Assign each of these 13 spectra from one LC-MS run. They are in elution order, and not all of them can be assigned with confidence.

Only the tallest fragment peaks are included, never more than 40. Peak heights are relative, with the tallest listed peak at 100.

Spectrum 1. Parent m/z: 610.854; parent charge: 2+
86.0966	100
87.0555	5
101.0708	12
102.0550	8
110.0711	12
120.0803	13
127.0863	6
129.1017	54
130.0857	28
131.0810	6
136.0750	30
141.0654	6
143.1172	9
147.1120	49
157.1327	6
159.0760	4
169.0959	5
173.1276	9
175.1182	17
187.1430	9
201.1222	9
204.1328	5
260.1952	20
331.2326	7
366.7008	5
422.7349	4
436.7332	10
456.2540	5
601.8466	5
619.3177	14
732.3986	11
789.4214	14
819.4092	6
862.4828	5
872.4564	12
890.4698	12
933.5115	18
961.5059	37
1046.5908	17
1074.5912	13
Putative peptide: RLE(cam)YLGTALK
P(correct): 45%
Competing matches: (cam)-RLEYLGTALK (prob. 20%); none of these (prob. 35%)
The site of the modification is ambiguous.
Neutral mass: 1219.693 Da
Matched peaks under the best match: imm. L/I at 86.10; y1-H2O at 129.10; y1-NH3 at 130.09; GT-CO internal at 131.08; imm. Y at 136.08; GT-H2O internal at 141.07; y1 at 147.11; GT internal at 159.08; y2 at 260.20; y3 at 331.23; b5^2 at 366.70; b7-H2O^2 at 436.73; b3 at 456.25; precursor-H2O^2 at 601.85; b4 at 619.32; b5 at 732.40; b6 at 789.42; b7-H2O at 872.46; b7 at 890.47; a8 at 933.51; b8 at 961.51; y9-H2O at 1046.59; b9 at 1074.59

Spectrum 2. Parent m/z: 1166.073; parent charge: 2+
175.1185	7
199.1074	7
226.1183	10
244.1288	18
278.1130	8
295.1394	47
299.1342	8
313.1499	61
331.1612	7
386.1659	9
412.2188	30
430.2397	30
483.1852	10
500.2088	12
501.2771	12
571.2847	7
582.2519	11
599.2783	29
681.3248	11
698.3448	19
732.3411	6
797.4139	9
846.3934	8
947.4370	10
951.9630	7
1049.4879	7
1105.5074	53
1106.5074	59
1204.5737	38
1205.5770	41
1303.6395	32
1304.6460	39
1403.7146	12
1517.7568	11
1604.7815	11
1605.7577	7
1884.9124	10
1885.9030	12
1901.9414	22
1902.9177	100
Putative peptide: (cam)-VSSVPSNSNVVVGTTNAC(cam)APSAR
P(correct): 75%
Competing matches: none of these (prob. 25%)
Neutral mass: 2330.131 Da
Matched peaks: y1 at 175.12; b2-H2O at 226.12; b2 at 244.13; PSN internal at 299.13; b3-H2O at 313.15; b3 at 331.16; PSNS internal at 386.17; b4-H2O at 412.22; y4 at 430.24; PSNSN internal at 500.21; y5 at 501.28; PSNSNV internal at 599.28; y7 at 732.34; y8 at 846.39; y9 at 947.44; y11 at 1105.51; y11 M+1 at 1106.51; y12 at 1204.57; y12 M+1 at 1205.58; y13 at 1303.64; y13 M+1 at 1304.65

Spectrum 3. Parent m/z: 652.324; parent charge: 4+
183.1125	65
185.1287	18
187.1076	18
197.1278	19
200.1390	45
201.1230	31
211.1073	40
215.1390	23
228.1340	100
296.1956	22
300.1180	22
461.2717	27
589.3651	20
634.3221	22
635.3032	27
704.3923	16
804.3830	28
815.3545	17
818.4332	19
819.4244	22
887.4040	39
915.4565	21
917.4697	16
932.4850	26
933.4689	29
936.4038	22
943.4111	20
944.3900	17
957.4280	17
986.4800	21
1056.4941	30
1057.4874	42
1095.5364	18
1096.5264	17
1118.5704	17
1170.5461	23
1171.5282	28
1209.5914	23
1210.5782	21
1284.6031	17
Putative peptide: LNLEDN(deam)DRDVVINYNNDKTNVK
P(correct): 30%
Competing matches: none of these (prob. 70%)
Neutral mass: 2605.267 Da
Matched peaks: y5^3 at 197.13; a2 at 200.14; b2-NH3 at 211.11; b2 at 228.13; y4 at 461.27; y5 at 589.37; y6 at 704.39; b7 at 815.35; y7 at 818.43; y8-NH3 at 915.46; y8 at 932.49; y9 at 1095.54; y10 at 1209.59; b11 at 1284.60

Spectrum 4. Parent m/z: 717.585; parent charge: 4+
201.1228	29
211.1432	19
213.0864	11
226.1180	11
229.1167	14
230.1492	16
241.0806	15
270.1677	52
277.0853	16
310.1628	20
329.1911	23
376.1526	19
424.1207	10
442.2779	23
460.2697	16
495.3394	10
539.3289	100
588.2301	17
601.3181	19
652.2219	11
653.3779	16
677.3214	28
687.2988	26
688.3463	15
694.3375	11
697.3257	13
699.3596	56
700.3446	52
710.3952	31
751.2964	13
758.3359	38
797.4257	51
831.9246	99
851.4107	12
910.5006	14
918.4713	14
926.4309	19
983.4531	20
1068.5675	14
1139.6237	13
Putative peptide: DSAEFEKM(ox)KASGVDELSSSYSPDLEK via the M+2 peak
P(correct): 60%
Competing matches: none of these (prob. 40%)
Neutral mass: 2866.311 Da (M+2 peak)
Matched peaks: y5 at 601.32; y6 at 688.35; y7 at 851.41

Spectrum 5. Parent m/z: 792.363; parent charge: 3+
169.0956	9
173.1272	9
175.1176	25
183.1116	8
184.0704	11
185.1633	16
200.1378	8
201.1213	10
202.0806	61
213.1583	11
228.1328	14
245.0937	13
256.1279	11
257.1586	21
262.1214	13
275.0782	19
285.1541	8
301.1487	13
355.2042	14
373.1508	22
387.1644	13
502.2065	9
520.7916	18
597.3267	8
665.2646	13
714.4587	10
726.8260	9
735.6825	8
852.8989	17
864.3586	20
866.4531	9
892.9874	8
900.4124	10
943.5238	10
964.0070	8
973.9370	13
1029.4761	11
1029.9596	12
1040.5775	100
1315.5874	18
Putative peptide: SNVQFAEFHGTC(cam)D(cam)DILEHAK
P(correct): 20%
Competing matches: SNVQFAEFHGTC(cam)DD(cam)ILEHAK (prob. 15%); none of these (prob. 65%)
The site of the modification is ambiguous.
Neutral mass: 2374.067 Da
Matched peaks under the best match: b2-H2O at 184.07; y2-H2O at 200.14; y2-NH3 at 201.12; b2 at 202.08; b3 at 301.15; y3 at 355.20; y5 at 597.33; y12^2 at 726.83; y15^2 at 900.41; y16^2 at 973.94; y11 at 1315.59

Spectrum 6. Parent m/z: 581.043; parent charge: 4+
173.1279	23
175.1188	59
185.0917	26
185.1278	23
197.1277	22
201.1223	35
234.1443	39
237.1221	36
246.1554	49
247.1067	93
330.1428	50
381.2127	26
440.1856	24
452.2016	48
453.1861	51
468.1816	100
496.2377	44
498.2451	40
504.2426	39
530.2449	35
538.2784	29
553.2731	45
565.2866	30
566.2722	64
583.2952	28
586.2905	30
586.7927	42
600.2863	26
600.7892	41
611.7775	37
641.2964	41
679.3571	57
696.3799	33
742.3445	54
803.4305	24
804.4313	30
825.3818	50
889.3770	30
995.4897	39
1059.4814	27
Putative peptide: QFGHILISTTYGIM(ox)THEEAR via the M+1 peak
P(correct): 99%
Competing matches: -
Molecular formula: C102H158N28O32S; Bonds covered: 10 of 19; Neutral mass: 2320.143 Da (M+1 peak)
Matched peaks: IS-CO internal at 173.13; y1 at 175.12; IS internal at 201.12; y2 at 246.16; b4-H2O at 452.20; b4-NH3 at 453.19; y9-CH4SO^2 at 498.25; y4 at 504.24; y9^2 at 530.24; b5-H2O at 565.29; b5-NH3 at 566.27; b5 at 583.30; y10^2 at 611.78; y5 at 641.30; b6-NH3 at 679.36; b6 at 696.38; y6 at 742.34; y7-CH4SO at 825.38; y7 at 889.38; y9-CH4SO at 995.49; y9 at 1059.48

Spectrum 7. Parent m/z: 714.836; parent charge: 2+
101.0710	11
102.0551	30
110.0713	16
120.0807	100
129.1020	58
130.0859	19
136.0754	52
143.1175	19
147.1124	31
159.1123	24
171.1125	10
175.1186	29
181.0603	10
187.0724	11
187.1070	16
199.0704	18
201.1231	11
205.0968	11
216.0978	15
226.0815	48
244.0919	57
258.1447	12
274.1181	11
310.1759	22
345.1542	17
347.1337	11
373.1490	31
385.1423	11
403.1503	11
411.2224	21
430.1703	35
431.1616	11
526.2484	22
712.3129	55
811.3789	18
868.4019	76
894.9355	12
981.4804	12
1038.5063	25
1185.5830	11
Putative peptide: ENFGLGVGEDTYK
P(correct): 99%
Competing matches: -
Molecular formula: C63H93N15O23; Bonds covered: 10 of 12; Neutral mass: 1427.657 Da
Matched peaks: a1 at 102.06; imm. F at 120.08; y1-H2O at 129.10; y1-NH3 at 130.09; imm. Y at 136.08; GL-CO internal at 143.12; y1 at 147.11; GL internal at 171.11; GE internal at 187.07; FG internal at 205.10; a2 at 216.10; b2-H2O at 226.08; b2 at 244.09; y2 at 310.18; b3-H2O at 373.15; y3 at 411.22; b4-H2O at 430.17; y4 at 526.25; y6 at 712.31; y7 at 811.38; y8 at 868.40; y9 at 981.48; y10 at 1038.51; y11 at 1185.58

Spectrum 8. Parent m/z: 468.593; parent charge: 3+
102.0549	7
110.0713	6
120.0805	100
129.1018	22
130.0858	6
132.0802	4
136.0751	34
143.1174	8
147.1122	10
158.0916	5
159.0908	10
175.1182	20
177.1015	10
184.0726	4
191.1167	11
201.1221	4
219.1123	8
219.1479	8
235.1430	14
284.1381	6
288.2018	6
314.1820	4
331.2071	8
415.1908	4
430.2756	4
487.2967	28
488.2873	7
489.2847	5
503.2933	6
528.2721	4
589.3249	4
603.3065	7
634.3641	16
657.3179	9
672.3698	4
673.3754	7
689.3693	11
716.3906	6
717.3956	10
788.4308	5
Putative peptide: KND(cam)LEIFGVGVR
P(correct): 65%
Competing matches: (cam)-KNDLEIFGVGVR (prob. 5%); none of these (prob. 30%)
The site of the modification is ambiguous.
Neutral mass: 1402.757 Da
Matched peaks under the best match: imm. E at 102.05; imm. F at 120.08; y1-NH3 at 158.09; y1 at 175.12; y3-NH3 at 314.18; y3 at 331.21; b3 at 415.19; y4 at 430.28; y5 at 487.30; b4 at 528.27; y6 at 634.36; b5 at 657.32

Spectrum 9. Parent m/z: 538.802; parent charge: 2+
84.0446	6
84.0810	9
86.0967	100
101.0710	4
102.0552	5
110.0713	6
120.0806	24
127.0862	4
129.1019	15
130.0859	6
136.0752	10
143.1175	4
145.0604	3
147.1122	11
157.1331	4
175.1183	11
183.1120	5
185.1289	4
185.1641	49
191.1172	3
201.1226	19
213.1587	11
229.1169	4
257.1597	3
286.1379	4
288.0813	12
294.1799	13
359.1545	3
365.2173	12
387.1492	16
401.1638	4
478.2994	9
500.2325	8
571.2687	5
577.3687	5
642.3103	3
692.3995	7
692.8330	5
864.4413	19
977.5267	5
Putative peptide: VLD(cam)DVLAFK
P(correct): 70%
Competing matches: none of these (prob. 30%)
Neutral mass: 1075.589 Da
Matched peaks: imm. K-NH3 at 84.08; imm. L/I at 86.10; imm. F at 120.08; y1-H2O at 129.10; y1-NH3 at 130.09; y1 at 147.11; LA-CO internal at 157.13; LA internal at 185.13; a2 at 185.16; b2 at 213.16; LD(cam) internal at 286.14; D(cam)D internal at 288.08; y2 at 294.18; y3 at 365.22; D(cam)DV internal at 387.15; LD(cam)D internal at 401.16; y4 at 478.30; b4 at 500.23; y5 at 577.37; y6 at 692.40; y7 at 864.44; y8 at 977.53

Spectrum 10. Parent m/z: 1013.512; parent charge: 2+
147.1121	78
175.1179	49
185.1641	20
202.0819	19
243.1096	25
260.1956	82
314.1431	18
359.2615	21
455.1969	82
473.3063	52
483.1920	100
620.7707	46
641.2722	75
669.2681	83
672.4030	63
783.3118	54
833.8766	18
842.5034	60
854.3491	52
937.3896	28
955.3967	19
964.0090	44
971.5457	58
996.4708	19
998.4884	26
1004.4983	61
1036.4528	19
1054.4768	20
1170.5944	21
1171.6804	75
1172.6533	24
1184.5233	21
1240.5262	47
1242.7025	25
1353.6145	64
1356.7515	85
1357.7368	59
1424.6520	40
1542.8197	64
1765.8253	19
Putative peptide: NSSGHWNATVEGLAQNVLK via the M+1 peak
P(correct): 98%
Competing matches: -
Molecular formula: C87H137N27O29; Bonds covered: 15 of 18; Neutral mass: 2025.009 Da (M+1 peak)
Matched peaks: y1 at 147.11; b2 at 202.08; QN internal at 243.11; y2 at 260.20; AQN internal at 314.14; y3 at 359.26; a5 at 455.20; y4 at 473.31; b5 at 483.19; b12^2 at 620.77; a6 at 641.27; b6 at 669.27; y6 at 672.40; b7 at 783.31; b16^2 at 833.88; y8 at 842.50; b8 at 854.35; b9-H2O at 937.39; b9 at 955.40; y9 at 971.55; precursor-NH3^2 at 1004.50; b10-H2O at 1036.45; b10 at 1054.48; b12 at 1240.53; y12 at 1242.70; b13 at 1353.61; y13 at 1356.75; b14 at 1424.65; y14 at 1542.82; b17 at 1765.83

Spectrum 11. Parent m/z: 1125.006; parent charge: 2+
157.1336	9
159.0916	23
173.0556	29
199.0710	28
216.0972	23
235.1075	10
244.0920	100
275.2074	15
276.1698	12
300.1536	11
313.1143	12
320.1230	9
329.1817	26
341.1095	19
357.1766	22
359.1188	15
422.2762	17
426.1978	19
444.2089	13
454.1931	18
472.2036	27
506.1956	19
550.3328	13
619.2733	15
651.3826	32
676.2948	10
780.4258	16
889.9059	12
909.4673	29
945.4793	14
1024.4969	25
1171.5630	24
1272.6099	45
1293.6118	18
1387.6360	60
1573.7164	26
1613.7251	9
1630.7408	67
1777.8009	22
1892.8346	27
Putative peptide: N(deam)GAIDFGWDTFDEETQFKK
P(correct): 98%
Competing matches: -
Molecular formula: C102H141N23O35; Bonds covered: 16 of 18; Neutral mass: 2247.997 Da
Matched peaks: imm. W at 159.09; b2 at 173.06; a3 at 216.10; b3 at 244.09; y2 at 275.21; FK internal at 276.17; AID internal at 300.15; DFG internal at 320.12; a4 at 329.18; b4 at 357.18; y3 at 422.28; a5 at 444.21; b5-H2O at 454.19; b5 at 472.20; y4 at 550.33; b6 at 619.27; y5 at 651.38; b7 at 676.29; y6 at 780.43; y7 at 909.47; y8 at 1024.50; y9 at 1171.56; y10 at 1272.61; y11 at 1387.64; y12 at 1573.72; y13-NH3 at 1613.73; y13 at 1630.74; y14 at 1777.80; y15 at 1892.83

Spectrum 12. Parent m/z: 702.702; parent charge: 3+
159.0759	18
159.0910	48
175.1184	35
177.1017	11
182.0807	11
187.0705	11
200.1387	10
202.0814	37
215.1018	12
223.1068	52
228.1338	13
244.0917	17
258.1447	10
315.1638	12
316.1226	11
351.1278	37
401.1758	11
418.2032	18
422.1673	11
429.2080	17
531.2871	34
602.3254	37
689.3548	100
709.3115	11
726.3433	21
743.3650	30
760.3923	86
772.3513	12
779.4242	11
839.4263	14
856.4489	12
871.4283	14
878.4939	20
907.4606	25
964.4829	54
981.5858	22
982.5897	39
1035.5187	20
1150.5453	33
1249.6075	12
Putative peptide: NSNLSNLLVDAGFASALNER via the M+1 peak
P(correct): 90%
Competing matches: -
Molecular formula: C89H145N27O32; Bonds covered: 15 of 19; Neutral mass: 2105.084 Da (M+1 peak)
Matched peaks: AS internal at 159.08; y1 at 175.12; DA internal at 187.07; NL-CO internal at 200.14; b2 at 202.08; VD internal at 215.10; NL internal at 228.13; NE internal at 244.09; SNL internal at 315.16; b3 at 316.12; y3-NH3 at 401.18; y3 at 418.20; b4 at 429.21; y4 at 531.29; y5 at 602.33; y6 at 689.35; b7-NH3 at 726.34; b7 at 743.37; y7 at 760.39; b8-NH3 at 839.43; b8 at 856.45; y8 at 907.46; y9 at 964.48; y10 at 1035.52; y11 at 1150.55; y12 at 1249.61

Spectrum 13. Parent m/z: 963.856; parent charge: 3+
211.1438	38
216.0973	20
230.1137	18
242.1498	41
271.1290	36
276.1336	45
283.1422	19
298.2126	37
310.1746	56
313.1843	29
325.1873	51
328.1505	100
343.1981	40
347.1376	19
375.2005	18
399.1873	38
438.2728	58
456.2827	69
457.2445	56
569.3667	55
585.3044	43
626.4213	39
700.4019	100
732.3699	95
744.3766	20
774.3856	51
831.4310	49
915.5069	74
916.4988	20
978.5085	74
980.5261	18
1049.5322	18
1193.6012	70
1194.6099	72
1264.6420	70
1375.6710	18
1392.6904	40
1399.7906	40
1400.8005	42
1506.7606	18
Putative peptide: ALLSAIAM(ox)QPISVAIQASQFVFQFYK via the M+2 peak
P(correct): 98%
Competing matches: -
Molecular formula: C136H211N31O36S; Bonds covered: 13 of 25; Neutral mass: 2888.546 Da (M+2 peak)
Matched peaks: PI internal at 211.14; SQ internal at 216.10; IQ internal at 242.15; QF internal at 276.13; b3 at 298.21; y2 at 310.17; AIQ internal at 313.18; SAIA internal at 343.20; AM(ox)Q internal at 347.14; QFV internal at 375.20; b5-H2O at 438.27; b5 at 456.28; y3 at 457.24; b6 at 569.37; y4 at 585.30; y5 at 732.37; y6 at 831.43; b9 at 915.51; y7 at 978.51; y9 at 1193.60; y9 M+1 at 1194.61; y10 at 1264.64; y11-NH3 at 1375.67; y11 at 1392.69

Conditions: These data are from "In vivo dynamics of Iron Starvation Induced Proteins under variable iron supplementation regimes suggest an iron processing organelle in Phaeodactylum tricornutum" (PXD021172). Source species: Phaeodactylum tricornutum. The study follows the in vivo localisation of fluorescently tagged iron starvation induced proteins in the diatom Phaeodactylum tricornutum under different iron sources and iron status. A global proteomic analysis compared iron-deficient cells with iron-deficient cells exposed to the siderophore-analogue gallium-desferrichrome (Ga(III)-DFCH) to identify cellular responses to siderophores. Experimental condition: material: cells. Digest: trypsin. Analysis was carried out on Q Exactive Plus.